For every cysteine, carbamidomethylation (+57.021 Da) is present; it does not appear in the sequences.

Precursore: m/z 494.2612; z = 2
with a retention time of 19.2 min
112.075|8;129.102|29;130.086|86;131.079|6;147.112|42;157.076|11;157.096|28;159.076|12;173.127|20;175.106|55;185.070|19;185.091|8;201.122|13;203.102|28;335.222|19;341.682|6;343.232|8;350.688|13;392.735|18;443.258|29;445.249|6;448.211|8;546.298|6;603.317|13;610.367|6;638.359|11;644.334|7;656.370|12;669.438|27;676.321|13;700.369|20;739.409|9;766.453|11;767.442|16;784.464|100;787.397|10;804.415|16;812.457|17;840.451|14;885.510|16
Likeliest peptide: SLSPGTGGGVR
How sure: strong
Modifications: none | Error: -6.7 ppm | Matched intensity: 14% | Cleavages seen: 5 of 10 | Protein match: PHD finger protein 1 (PHF1, O43189) | Protein's organism: Homo sapiens | Neutral mass: 986.508 Da
Ions assigned:
173.127  a2
201.122  b2
341.682  y8-18^2
350.688  y8^2
445.249  y5
546.298  y6
603.317  y7
700.369  y8
787.397  y9

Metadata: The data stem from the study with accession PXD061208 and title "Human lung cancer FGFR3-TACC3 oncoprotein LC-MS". Source species: Homo sapiens. The digest was prepared with trypsin. Setup: Orbitrap Exploris 480, HCD.